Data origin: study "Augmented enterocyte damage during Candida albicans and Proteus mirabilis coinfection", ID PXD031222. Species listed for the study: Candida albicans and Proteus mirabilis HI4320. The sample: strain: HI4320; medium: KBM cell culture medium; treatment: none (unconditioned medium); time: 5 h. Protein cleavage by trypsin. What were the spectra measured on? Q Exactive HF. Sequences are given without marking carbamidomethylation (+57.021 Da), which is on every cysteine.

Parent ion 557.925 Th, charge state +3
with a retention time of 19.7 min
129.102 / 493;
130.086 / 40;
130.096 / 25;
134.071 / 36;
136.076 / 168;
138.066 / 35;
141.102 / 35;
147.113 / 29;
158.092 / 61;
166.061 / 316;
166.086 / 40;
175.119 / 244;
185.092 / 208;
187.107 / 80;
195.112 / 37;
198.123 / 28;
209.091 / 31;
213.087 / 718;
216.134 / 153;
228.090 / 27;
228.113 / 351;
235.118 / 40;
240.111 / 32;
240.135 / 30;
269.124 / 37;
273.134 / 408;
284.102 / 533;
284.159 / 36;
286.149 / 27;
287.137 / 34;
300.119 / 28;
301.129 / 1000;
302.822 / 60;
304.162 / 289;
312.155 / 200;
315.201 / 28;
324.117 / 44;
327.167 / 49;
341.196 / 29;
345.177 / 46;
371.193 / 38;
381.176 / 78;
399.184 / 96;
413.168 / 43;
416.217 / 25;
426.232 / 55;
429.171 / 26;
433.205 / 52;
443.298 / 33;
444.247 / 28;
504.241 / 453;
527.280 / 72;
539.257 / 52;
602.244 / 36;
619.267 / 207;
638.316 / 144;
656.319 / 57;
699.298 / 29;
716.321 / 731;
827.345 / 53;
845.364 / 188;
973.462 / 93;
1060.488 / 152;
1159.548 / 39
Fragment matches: 175.119: y1 +R, 304.162: y2 +E, 433.205: y3 +E, 504.241: y4 +A, 619.267: y5 +D, 716.321: y6 +P, 845.364: y7 +E, 973.462: y8 +K, 1060.488: y9 +S, 1159.548: y10 +V, 301.129: b2 +YH, 158.092: y1-NH3, 286.149: y2-H2O, 287.137: y2-NH3, 602.244: y5-NH3, 827.345: y7-H2O, 273.134: a2, 185.092: int PD-CO, 187.107: int VS, 198.123: int SK-H2O, 213.087: int PD, 216.134: int SK, 235.118: int HP, 312.155: int PDV, 315.201: int VSK, 327.167: int SKE-H2O, 345.177: int SKE, 399.184: int PDVS, 413.168: int EPDA, 444.247: int VSKE, 527.280: int PDVSK, 136.076: Y immonium
Possible sequences:
1. YHPDVSKEPDAEER 99%
Calculated monoisotopic mass: 1670.7536 Da
Share of listed intensity explained: 68%
Cleavages seen: 11 of 13
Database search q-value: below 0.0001
Taxon: Proteus mirabilis
Order not fixed by the main ion series: Y1-H2, P3-D4